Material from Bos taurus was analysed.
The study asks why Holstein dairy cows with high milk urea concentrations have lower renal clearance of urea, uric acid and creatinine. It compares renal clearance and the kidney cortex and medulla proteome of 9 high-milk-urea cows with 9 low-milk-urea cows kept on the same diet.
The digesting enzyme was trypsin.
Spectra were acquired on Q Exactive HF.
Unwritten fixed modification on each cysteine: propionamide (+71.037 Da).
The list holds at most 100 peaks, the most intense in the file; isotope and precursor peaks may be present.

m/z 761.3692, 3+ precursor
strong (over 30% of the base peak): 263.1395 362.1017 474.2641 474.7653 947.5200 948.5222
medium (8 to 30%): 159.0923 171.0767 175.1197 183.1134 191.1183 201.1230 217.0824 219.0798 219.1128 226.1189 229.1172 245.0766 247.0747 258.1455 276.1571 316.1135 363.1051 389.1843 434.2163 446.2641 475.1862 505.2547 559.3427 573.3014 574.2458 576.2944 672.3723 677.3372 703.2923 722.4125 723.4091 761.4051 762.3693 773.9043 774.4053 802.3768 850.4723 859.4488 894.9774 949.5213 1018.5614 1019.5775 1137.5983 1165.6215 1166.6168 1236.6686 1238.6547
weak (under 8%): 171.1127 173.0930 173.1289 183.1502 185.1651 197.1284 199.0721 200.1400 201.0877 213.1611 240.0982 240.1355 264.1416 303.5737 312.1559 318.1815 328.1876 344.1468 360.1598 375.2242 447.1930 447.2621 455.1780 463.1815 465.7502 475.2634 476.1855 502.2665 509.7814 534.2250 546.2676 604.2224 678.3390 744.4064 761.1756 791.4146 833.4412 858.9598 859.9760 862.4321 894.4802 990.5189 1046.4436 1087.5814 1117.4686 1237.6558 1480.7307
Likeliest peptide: DMDLVEVN(deam)EAFAPQYLAVEK (confidence 0.95)
PTMs: deamidation on N8
Molecular formula: C102H156N22O35S
Cleavages seen: 16 of 19
Organism: Bos taurus
Observed mass: 2281.086 Da
Stretches of unproven order: D1-M2, N8-E9, E19-K20
Fragment annotation: internal AV = 171.1127, internal EA-CO = 173.0930, internal LV-CO = 185.1651, internal AF-CO = 191.1183, internal EA = 201.0877, internal DL-CO = 201.1230, internal LV = 213.1611, internal N(deam)E-CO = 217.0824, a2 = 219.0798, internal AF = 219.1128, internal PQ = 226.1189, internal DL = 229.1172, internal N(deam)E = 245.0766, b2 = 247.0747, y2-H2O = 258.1455, y2 = 276.1571, internal N(deam)EA = 316.1135, internal DLV = 328.1876, internal EVN(deam) = 344.1468, internal MDL = 360.1598, b3 = 362.1017, b3 isotope = 363.1051, y3 = 375.2242, internal PQY = 389.1843, y4 = 446.2641, a4 = 447.1930, internal YLAV = 447.2621, internal N(deam)EAF = 463.1815, y8-NH3++ = 465.7502, y8++ = 474.2641, y8++ isotope = 474.7653, b4 = 475.1862, y8++ 2nd isotope = 475.2634, b4 isotope = 476.1855, internal PQYL = 502.2665, y9++ = 509.7814, y5 = 559.3427, internal PQYLA = 573.3014, b5 = 574.2458, internal PQYLAV = 672.3723, b6 = 703.2923, y6 = 722.4125, b7 = 802.3768, y7-NH3 = 833.4412, y7 = 850.4723, y8 = 947.5200, y8 isotope = 948.5222, y8 2nd isotope = 949.5213, y9 = 1018.5614, b9 = 1046.4436, b10 = 1117.4686, y10 = 1165.6215, y10 isotope = 1166.6168, y11 = 1236.6686, y13 = 1480.7307